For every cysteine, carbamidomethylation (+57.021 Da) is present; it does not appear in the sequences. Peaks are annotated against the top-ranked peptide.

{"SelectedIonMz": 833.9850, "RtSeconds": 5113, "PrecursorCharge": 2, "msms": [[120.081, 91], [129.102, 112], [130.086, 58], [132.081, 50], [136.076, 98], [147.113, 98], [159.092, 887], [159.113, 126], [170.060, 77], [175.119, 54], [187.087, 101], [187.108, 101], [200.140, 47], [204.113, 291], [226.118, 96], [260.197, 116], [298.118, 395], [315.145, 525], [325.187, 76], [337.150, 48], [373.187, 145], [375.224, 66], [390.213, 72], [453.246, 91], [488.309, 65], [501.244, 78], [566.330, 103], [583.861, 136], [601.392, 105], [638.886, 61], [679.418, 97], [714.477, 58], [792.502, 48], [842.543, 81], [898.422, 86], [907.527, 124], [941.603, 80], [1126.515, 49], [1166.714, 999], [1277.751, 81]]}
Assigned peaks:
147.113 → y1
260.197 → y2
375.224 → y3
488.309 → y4
601.392 → y5
714.477 → y6
941.603 → y8
1166.714 → y10
583.861 → y10^2+
187.108 → b2
373.187 → b3
501.244 → b4
129.102 → y1-H2O
130.086 → y1-NH3
1277.751 → y11-NH3
638.886 → y11-H2O^2+
159.113 → a2
226.118 → int(QP)
315.145 → int(WQ)
325.187 → int(PQV)
453.246 → int(QPQV)
566.330 → int(PQVQI)
679.418 → int(PQVQIL)
159.092 → imm(W)
Sequence: SVWQPQVQILLDLK (90%)
Elemental formula: C78H127N19O21
Calculated monoisotopic mass: 1665.9454 Da
Matched intensity: 72%
Organism: Nasonia vitripennis
Measured neutral mass: 1665.955 Da

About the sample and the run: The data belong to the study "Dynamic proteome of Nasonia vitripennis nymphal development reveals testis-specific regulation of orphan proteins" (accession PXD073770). Species: Nasonia vitripennis. Protein cleavage by trypsin. Run on Q Exactive HF.